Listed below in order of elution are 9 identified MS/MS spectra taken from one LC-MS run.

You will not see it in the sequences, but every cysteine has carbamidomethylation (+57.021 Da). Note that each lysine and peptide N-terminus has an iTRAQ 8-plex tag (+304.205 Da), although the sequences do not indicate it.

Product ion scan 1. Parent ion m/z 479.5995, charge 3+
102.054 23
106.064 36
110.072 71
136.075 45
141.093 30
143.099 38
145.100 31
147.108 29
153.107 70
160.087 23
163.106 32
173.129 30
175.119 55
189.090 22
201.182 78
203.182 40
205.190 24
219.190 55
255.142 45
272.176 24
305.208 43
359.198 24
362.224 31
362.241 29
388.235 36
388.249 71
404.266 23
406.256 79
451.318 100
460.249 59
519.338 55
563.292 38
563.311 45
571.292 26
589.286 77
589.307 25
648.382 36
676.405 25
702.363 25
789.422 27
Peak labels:
y(1): 175.119
y(2): 272.176
y(3): 359.198
y(4): 460.249
y(5): 589.286
y(6): 702.363
y(7): 789.422
b(1): 406.256
b(2): 519.338
b(3): 648.382
y(2)-NH3: 255.142
y(5)-H2O: 571.292
immonium E: 102.054
intact tag: 305.208
Candidate: TLESLETSPR (0.99)
Calculated monoisotopic mass: 1435.7825 Da; Matched intensity: 36%

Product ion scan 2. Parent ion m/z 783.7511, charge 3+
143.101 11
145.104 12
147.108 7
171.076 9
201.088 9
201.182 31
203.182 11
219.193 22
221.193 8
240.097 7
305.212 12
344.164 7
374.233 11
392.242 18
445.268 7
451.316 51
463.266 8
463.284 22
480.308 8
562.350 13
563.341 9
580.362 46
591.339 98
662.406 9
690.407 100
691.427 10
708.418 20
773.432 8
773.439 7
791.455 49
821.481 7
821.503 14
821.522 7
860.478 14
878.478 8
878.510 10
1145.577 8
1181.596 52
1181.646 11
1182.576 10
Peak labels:
y(1): 451.316
y(2): 580.362
y(3): 708.418
y(4): 821.503
b(1): 392.242
b(2): 463.284
b(3): 591.339
b(4): 690.407
b(5): 791.455
b(6): 878.478
b(9): 1181.596
y(2)-H2O: 562.350
b(2)-H2O: 445.268
b(5)-H2O: 773.439
b(6)-H2O: 860.478
a(3): 563.341
AE internal: 201.088
intact tag: 305.212
Candidate: SAQVTSSTDFAELQEK (0.99)
Calculated monoisotopic mass: 2348.2321 Da; Matched intensity: 70%

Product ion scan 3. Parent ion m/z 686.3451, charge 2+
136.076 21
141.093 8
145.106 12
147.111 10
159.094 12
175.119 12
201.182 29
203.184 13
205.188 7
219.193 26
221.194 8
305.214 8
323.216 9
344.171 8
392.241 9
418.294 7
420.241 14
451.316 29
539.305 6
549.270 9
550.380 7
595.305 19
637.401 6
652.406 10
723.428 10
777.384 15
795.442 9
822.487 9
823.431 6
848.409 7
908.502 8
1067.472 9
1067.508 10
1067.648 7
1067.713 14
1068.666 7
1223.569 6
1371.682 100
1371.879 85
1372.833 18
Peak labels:
y(1): 175.119
y(4): 595.305
b(1): 420.241
b(4): 777.384
y(2)-NH3: 344.171
a(1): 392.241
prec: 1371.682
immonium Y: 136.076
immonium W: 159.094
intact tag: 305.214
Candidate: DEIDAYWR (0.90)
Calculated monoisotopic mass: 1370.6773 Da; Matched intensity: 35%

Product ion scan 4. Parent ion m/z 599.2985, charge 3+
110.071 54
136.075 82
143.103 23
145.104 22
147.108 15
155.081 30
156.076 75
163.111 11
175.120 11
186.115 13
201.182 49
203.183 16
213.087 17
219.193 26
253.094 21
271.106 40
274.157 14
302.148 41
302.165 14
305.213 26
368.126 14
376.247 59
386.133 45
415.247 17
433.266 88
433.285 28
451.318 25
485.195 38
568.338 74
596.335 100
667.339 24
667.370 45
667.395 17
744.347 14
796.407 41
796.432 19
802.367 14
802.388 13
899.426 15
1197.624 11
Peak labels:
y(1): 156.076
y(2): 271.106
y(3): 386.133
y(4): 485.195
y(7): 802.367
y(8): 899.426
b(1): 376.247
b(2): 433.266
b(3): 596.335
b(4): 667.370
b(5): 796.407
y(2)-H2O: 253.094
y(3)-H2O: 368.126
a(3): 568.338
PG internal: 155.081
PGF internal: 302.148
immonium H: 110.071
immonium Y: 136.075
intact tag: 305.213
Candidate: AGYAETPGFLVDDH (0.99)
Calculated monoisotopic mass: 1794.8731 Da; Matched intensity: 69%

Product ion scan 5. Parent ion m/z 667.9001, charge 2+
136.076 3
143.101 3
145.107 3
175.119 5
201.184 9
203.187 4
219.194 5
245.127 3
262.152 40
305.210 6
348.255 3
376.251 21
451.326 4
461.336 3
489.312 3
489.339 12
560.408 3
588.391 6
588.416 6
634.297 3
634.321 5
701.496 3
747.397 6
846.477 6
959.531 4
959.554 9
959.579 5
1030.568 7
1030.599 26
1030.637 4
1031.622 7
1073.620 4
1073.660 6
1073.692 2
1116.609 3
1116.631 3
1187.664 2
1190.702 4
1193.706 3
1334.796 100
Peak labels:
y(1): 175.119
y(2): 262.152
y(6): 634.321
y(7): 747.397
y(8): 846.477
y(9): 959.554
b(1): 376.251
b(2): 489.339
b(3): 588.416
b(4): 701.496
b(8): 1073.660
y(2)-NH3: 245.127
a(1): 348.255
a(2): 461.336
a(3): 560.408
prec: 1334.796
Candidate: ALVLSLGDSR (0.99)
Calculated monoisotopic mass: 1333.7872 Da; Matched intensity: 65%

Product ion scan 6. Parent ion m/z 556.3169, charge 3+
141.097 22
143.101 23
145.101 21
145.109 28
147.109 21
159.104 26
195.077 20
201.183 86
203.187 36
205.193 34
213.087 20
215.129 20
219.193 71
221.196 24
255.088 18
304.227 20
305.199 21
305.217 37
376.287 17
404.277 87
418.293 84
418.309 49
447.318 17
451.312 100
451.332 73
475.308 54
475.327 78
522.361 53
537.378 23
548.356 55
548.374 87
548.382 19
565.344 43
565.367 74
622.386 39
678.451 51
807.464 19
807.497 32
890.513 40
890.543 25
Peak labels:
y(1): 451.312
y(2): 522.361
b(1): 404.277
b(2): 475.327
b(3): 622.386
a(1): 376.287
a(2): 447.318
Candidate: VAFFNDFAK (0.98)
Calculated monoisotopic mass: 1665.9340 Da; Matched intensity: 24%

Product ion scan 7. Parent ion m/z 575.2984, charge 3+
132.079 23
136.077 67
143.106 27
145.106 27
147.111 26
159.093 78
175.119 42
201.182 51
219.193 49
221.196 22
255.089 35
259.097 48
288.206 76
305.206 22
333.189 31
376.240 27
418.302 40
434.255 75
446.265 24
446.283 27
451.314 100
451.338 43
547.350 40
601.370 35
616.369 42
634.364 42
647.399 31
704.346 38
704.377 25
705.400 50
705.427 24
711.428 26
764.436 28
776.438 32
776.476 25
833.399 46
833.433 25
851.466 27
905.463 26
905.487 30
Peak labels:
y(1): 175.119
y(3): 333.189
y(4): 446.265
y(6): 704.346
y(7): 833.399
b(1): 434.255
b(3): 634.364
b(4): 705.400
b(3)-H2O: 616.369
immonium W: 159.093
Candidate: ELSAWEEELSAR (0.99)
Calculated monoisotopic mass: 1722.8731 Da; Matched intensity: 30%

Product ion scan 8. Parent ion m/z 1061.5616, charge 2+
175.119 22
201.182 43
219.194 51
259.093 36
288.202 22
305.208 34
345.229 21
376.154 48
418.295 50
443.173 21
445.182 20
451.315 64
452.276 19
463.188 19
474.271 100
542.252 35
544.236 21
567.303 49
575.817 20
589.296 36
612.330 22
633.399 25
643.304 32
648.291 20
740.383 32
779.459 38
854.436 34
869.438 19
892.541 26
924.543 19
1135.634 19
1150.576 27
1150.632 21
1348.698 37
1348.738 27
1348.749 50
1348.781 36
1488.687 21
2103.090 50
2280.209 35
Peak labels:
y(1): 451.315
b(1): 452.276
b(2): 567.303
b(4): 779.459
b(5): 892.541
b(7): 1135.634
Candidate: FDVLINEEEDYK (0.99)
Calculated monoisotopic mass: 2121.1091 Da; Matched intensity: 16%

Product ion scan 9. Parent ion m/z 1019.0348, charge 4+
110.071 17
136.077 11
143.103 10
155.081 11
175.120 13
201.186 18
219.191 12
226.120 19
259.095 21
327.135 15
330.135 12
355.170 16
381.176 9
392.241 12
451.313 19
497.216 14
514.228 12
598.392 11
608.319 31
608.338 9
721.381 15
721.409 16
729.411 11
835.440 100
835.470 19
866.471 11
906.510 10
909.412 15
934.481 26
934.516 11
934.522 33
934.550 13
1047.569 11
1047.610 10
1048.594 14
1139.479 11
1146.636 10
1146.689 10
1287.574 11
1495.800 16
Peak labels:
y(1): 451.313
y(2): 598.392
y(4): 866.471
y(9): 1495.800
b(1): 392.241
b(3): 608.319
b(4): 721.409
b(5): 835.440
b(6): 934.516
b(7): 1047.610
b(8): 1146.689
PG internal: 155.081
PQ internal: 226.120
immonium H: 110.071
immonium Y: 136.077
Candidate: SSEINVLVPGAEPGGDWVEHSLPQQYIHMFK (0.90)
Calculated monoisotopic mass: 4072.0978 Da; Matched intensity: 46%

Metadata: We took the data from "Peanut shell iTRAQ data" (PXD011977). The sample under study is from Arachis hypogaea. Experimental condition: run type: fraction series; material: shell; extract: high-pH reversed-phase peptide fraction; itraq channels: mixed treatment conditions. Proteolysis: trypsin. Acquisition instrument: TripleTOF 5600.